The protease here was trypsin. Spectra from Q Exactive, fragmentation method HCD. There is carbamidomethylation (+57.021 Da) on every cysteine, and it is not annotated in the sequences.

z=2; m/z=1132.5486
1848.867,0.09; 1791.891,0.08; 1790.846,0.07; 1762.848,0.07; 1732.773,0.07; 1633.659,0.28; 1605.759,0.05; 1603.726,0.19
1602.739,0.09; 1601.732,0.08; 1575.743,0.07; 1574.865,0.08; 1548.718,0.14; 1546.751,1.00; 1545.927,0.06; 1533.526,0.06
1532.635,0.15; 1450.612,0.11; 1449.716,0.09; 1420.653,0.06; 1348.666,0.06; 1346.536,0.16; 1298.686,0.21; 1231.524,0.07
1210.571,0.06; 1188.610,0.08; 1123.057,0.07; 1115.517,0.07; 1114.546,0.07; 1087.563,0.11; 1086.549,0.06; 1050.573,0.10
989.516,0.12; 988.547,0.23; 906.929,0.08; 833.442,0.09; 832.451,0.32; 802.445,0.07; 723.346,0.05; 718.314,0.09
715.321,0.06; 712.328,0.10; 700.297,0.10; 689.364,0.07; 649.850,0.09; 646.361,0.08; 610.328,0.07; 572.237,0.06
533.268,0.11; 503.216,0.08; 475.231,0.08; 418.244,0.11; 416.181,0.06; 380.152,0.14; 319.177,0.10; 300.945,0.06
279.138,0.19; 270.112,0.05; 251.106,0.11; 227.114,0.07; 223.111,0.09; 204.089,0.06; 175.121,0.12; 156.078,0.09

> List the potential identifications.
ASEQSSQPTCTVGVWIDVGSR (prob. 0.99)

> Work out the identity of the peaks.
175.12 [y1]; 319.18 [y3]; 418.24 [y4]; 533.27 [y5]; 646.36 [y6]; 832.45 [y7]; 988.55 [y9]; 1348.67 [y12]; 1449.72 [y13]; 1546.75 [y14]; 1848.87 [y17]; 416.18 [b4]; 503.22 [b5]; 718.31 [b7]; 270.11 [b3-H2O]; 572.24 [b6-H2O]; 700.30 [b7-H2O]; 1601.73 [b15-NH3]; 1602.74 [b15-NH3 isotope]

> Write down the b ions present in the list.
b4, b5 and b7.

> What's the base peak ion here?
That's y14 at m/z 1546.751, in other words the last 14 residues (PTCTVGVWIDVGSR), charge 1+.